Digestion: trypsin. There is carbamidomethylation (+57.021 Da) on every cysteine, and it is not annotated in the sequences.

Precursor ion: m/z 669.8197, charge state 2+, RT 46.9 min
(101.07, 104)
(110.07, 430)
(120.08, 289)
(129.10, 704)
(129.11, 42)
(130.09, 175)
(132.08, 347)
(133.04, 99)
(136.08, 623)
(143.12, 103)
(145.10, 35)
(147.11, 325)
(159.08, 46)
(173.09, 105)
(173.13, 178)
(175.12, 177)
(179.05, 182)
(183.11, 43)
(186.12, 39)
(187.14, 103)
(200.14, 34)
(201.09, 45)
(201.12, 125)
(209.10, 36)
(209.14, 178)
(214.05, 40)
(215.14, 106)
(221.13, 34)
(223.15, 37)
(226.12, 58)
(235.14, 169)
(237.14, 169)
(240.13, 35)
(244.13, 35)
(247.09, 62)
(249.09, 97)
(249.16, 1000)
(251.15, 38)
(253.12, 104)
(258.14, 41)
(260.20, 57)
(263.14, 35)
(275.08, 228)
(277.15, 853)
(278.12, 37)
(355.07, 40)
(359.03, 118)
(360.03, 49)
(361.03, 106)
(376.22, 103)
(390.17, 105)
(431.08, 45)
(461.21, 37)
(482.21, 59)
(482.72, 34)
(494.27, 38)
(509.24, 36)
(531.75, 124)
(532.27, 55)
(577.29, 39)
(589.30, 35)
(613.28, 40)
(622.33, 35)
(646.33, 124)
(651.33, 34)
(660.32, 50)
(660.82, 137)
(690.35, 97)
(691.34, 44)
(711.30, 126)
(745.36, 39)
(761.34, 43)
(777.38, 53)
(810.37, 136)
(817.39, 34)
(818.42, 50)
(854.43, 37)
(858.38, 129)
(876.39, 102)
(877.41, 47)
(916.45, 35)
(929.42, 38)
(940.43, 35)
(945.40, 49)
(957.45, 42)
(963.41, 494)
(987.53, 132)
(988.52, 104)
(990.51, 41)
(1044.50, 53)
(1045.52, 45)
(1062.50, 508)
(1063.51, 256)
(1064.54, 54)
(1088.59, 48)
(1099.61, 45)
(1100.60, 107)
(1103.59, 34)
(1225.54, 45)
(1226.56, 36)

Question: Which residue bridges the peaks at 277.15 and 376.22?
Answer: Peak-to-peak difference 99.07; matches valine (V), residue mass 99.07.

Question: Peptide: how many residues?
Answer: Its length is 12 residues.

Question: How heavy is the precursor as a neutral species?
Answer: 1337.625 Da, the result of (m/z minus 1.00728) times 2.

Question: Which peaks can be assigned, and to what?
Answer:
253.12  y2+ +FS
390.17  y3+ +H
461.21  y4+ +A
589.30  y5+ +K
646.33  y6+ +G
761.34  y7+ +D
876.39  y8+ +D
963.41  y9+ +S
482.21  y9++
1062.50  y10+ +V
531.75  y10++
1225.54  y11+ +Y
613.28  y11++
277.15  b2+ +IY
376.22  b3+ +V
858.38  y8-H2O+
945.40  y9-H2O+
249.16  a2+
660.82  precursor-H2O++
186.12  GK internal
200.14  KA internal
209.10  AH internal
235.14  YV-CO internal
263.14  YV internal
110.07  imm. H
120.08  imm. F
136.08  imm. Y

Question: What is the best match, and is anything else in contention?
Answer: IYVSDDGKAHFS [99%]